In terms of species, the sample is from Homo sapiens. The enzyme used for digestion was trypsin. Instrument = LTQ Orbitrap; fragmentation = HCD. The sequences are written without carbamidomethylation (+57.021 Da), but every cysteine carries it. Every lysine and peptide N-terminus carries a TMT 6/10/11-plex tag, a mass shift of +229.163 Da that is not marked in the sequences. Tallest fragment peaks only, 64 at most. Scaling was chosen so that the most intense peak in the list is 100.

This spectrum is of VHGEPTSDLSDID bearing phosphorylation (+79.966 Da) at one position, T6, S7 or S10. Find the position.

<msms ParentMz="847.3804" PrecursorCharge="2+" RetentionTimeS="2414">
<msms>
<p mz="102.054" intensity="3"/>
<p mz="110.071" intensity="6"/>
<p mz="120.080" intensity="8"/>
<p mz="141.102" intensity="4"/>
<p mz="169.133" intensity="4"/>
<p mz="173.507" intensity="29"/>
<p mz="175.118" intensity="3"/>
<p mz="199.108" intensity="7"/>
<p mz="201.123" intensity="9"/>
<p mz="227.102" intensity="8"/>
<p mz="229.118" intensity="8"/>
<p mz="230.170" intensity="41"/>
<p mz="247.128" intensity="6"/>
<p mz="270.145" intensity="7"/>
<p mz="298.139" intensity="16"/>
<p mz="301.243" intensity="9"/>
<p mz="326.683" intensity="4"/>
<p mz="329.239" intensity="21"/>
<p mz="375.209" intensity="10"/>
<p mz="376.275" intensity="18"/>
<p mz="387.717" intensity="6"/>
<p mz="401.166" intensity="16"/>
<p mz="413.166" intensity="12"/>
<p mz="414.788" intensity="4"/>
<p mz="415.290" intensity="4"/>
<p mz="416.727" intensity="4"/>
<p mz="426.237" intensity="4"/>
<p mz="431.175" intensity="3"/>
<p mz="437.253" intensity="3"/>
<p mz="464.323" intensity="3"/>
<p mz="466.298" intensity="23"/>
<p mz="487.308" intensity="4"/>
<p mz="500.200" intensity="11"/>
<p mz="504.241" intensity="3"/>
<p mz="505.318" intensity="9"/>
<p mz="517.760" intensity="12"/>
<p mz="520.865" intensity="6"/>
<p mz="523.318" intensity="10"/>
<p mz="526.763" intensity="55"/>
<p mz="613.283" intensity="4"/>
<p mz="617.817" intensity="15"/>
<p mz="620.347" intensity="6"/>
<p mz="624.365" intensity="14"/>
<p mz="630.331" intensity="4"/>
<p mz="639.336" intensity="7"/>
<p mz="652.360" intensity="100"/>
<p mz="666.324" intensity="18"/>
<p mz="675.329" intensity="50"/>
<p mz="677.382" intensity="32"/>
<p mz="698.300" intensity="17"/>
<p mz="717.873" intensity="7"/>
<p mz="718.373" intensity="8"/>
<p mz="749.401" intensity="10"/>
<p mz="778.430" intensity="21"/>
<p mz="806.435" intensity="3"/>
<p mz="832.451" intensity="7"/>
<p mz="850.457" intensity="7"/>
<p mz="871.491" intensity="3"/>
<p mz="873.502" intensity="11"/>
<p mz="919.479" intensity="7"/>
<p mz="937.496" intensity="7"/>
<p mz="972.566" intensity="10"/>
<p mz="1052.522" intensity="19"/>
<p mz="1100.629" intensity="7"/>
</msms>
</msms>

Supporting ion data: b8(2+) at 526.763, b7 at 937.496 and b8 at 1052.522. Fit: S10, not S7. The ion evidence from b8(2+) at 526.763, b7 at 937.496 and b8 at 1052.522 matches a modified S10 and not a modification on T6. Modified at S10: VHGEPTSDLS(ph)DID.

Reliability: 99%
Explained peaks: 102.054 imm. E, 110.071 imm. H, 199.108 int. PT, 227.102 int. EP, 229.118 y2-H2O, 230.170 tag ion, 247.128 y2, 301.243 a1, 329.239 b1, 401.166 int. PTSD, 416.727 b6-H2O(2+), 431.175 y4-H3PO4, 466.298 b2, 517.760 b8-H2O(2+), 523.318 b3, 526.763 b8(2+), 617.817 b10-H3PO4(2+), 624.365 a4, 652.360 b4, 675.329 b11-H3PO4(2+), 832.451 b6-H2O, 850.457 b6, 919.479 b7-H2O, 937.496 b7, 1052.522 b8